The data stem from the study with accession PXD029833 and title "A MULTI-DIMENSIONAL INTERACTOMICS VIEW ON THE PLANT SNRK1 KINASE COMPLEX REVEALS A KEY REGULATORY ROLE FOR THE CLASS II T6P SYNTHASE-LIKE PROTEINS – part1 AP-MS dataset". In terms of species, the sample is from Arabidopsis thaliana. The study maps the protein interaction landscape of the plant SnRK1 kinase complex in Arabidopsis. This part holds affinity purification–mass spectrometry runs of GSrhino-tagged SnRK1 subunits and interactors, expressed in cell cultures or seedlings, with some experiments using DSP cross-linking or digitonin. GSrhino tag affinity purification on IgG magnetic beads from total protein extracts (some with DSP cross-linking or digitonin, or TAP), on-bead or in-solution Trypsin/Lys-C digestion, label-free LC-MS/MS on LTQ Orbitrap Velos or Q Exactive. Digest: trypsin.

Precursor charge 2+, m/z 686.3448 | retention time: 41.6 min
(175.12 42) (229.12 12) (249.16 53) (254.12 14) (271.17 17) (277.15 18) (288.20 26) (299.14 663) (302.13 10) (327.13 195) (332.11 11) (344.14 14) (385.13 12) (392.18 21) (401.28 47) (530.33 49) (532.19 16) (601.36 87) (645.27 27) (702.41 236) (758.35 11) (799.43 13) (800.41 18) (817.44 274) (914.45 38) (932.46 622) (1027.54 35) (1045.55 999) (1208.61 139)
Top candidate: YYLDDTAEIIR
Est. probability: 99%
Alternative assignments: nothing close
Mods: none
Chemical formula: C62H94N14O21
Calculated mass: 1370.6718 Da
Order not shown by the fragments: none
Labelled peaks:
(175.12 42) [y(1)] (229.12 12) [int. LD] (249.16 53) [int. YL-28] (254.12 14) [none] (271.17 17) [y(2)-17] (277.15 18) [int. YL] (288.20 26) [y(2)] (299.14 663) [a(2)] (302.13 10) [int. TAE] (327.13 195) [b(2)] (332.11 11) [int. DDT] (344.14 14) [int. LDD] (385.13 12) [none] (392.18 21) [int. YLD] (401.28 47) [y(3)] (530.33 49) [y(4)] (532.19 16) [none] (601.36 87) [y(5)] (645.27 27) [none] (702.41 236) [y(6)] (758.35 11) [none] (799.43 13) [y(7)-18] (800.41 18) [y(7)-17] (817.44 274) [y(7)] (914.45 38) [y(8)-18] (932.46 622) [y(8)] (1027.54 35) [y(9)-18] (1045.55 999) [y(9)] (1208.61 139) [y(10)]